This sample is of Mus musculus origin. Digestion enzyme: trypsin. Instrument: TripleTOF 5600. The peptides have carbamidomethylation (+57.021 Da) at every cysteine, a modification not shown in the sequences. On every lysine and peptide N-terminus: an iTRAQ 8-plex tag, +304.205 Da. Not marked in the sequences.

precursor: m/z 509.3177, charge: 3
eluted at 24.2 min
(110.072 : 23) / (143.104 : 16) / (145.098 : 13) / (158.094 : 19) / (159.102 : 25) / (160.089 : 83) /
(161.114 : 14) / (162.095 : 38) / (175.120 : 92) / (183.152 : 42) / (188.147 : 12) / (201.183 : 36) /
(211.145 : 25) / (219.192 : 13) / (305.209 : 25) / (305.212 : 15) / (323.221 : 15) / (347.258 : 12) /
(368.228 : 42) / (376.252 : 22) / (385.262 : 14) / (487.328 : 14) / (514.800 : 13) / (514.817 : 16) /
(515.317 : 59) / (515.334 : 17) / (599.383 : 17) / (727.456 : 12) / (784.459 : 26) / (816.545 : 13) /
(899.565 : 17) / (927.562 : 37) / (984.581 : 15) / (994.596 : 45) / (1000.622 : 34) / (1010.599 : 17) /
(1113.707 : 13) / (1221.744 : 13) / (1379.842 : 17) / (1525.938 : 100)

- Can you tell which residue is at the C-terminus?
  It is arginine (R).

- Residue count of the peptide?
  Length: 11 residues.

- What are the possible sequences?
  * ARPLGQTLPLR (very strong, 99%)

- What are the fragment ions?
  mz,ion
158.094,y1-NH3
175.120,y1
305.212,intact tag
368.228,y3-NH3
376.252,b1
385.262,y3
514.817,b7 2+
515.317,b2-NH3
599.383,y5
727.456,y6
784.459,y7
927.562,b6
994.596,y9
1010.599,b7-H2O
1221.744,b9-NH3

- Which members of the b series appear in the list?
  b1, b6 and b7.

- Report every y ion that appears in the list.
  y1, y3, y5, y6, y7 and y9.

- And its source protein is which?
  Echinoderm microtubule-associated protein-like 1 (Eml1, Q05BC3), residues 84 to 94.

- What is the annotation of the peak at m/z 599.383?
  Ion: y5. m/z: 599.383. Corresponds to the last 5 residues (TLPLR), charge 1+.